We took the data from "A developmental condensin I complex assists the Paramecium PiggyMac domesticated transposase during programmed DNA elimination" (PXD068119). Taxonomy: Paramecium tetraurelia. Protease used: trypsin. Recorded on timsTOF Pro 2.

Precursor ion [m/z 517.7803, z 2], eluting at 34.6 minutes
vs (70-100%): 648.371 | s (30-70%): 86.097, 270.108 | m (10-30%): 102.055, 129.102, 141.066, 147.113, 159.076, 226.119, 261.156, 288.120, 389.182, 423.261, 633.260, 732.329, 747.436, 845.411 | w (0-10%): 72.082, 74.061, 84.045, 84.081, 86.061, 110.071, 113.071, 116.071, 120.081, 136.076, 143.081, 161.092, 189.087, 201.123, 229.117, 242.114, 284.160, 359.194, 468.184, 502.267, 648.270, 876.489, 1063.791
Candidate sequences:
1. GTEVPQYLK (confidence 0.99)
Modifications: none
Elemental formula: C47H75N11O15
Calculated mass: 1033.5444 Da
Precursor error: +1.6 ppm
Backbone bonds with an ion: 5 of 8
Neutral mass: 1033.546 Da
Stretches of unproven order: G1-T2, P5-Q6, Y7-L8
Peak assignments: 147.11 (y1), 423.26 (y3), 648.37 (y5), 747.44 (y6), 876.49 (y7), 159.08 (b2), 288.12 (b3), 129.10 (y1-H2O), 141.07 (b2-H2O), 270.11 (b3-H2O), 201.12 (int(EV-CO)), 226.12 (int(PQ)), 229.12 (int(EV)), 389.18 (int(PQY)), 502.27 (int(PQYL)), 72.08 (imm(V)), 74.06 (imm(T)), 84.05 (imm(E-H2O)), 84.08 (imm(K-NH3)), 86.10 (imm(L/I)), 102.06 (imm(E)), 136.08 (imm(Y))